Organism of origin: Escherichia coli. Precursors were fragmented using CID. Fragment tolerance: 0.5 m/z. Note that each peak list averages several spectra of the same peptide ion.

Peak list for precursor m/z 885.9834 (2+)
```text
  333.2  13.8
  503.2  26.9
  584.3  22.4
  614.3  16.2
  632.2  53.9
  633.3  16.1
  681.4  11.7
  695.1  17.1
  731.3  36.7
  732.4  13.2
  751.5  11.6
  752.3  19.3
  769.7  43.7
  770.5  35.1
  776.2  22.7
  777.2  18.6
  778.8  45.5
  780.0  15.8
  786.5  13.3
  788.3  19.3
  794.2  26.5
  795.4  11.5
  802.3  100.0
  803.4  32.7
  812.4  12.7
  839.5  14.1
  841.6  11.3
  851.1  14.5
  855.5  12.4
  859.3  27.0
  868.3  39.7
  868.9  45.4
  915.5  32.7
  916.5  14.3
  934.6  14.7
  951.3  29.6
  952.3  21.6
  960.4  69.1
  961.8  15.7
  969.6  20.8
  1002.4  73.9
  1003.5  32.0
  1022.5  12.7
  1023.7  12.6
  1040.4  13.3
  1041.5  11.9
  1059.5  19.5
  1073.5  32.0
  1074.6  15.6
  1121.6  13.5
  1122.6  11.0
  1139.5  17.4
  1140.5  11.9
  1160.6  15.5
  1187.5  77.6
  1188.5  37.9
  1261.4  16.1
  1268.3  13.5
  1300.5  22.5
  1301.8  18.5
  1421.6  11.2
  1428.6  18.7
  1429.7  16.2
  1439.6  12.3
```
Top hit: TLQQLNASIAVEGLDAK, probability 0.99
Mods: none | Share of listed intensity explained: 55% | Order taken from the database: T1-L2, G13-L14, D15-K17
Matched peaks:
333.2  y3
503.2  y5
584.3  b5
632.2  y6
633.3  y6 isotope
731.3  y7
732.4  y7 isotope
752.3  b7-NH3
778.8  y15^2+
802.3  y8
803.4  y8 isotope
915.5  y9
916.5  y9 isotope
969.6  b9
1002.4  y10
1003.5  y10 isotope
1022.5  b10-H2O
1040.4  b10
1073.5  y11
1074.6  y11 isotope
1121.6  b11-H2O
1122.6  b11-H2O isotope
1139.5  b11
1140.5  b11 isotope
1187.5  y12
1188.5  y12 isotope
1300.5  y13
1421.6  b14-NH3
1428.6  y14
1429.7  y14 isotope